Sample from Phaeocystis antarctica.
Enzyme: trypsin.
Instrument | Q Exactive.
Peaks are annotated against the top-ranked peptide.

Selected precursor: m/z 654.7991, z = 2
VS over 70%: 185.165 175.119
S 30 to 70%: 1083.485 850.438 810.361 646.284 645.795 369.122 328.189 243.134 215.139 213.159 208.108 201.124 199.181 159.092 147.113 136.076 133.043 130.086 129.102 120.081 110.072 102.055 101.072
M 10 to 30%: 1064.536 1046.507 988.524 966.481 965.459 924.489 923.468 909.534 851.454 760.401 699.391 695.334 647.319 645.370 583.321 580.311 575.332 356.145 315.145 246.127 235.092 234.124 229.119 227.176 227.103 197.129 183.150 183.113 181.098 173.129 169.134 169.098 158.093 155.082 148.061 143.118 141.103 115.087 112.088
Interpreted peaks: 175.119: y1 +R; 580.311: y4 +YIE; 695.334: y5 +D; 810.361: y6 +D; 1083.485: y8 +C(+57.02)I; 158.093: y1-NH3; 208.108: b2-H2O; 369.122: b3-NH3; 101.072: a1; 645.795: parent-H2O++; 646.284: parent-NH3++; 102.055: E immonium; 112.088: R-NH3 immonium; 133.043: C(cam) immonium; 136.076: Y immonium
Likeliest peptide: QPC(+57.02)IDDYIER [99%]
Chemical formula: C55H85N15O20S
Error: +1.6 ppm
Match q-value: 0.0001
Protein match: MGS-like domain-containing protein (PANT1444_LOCUS1874, A0A7S0DZE2)
Taxon: Phaeocystis antarctica
Measured neutral mass: 1307.584 Da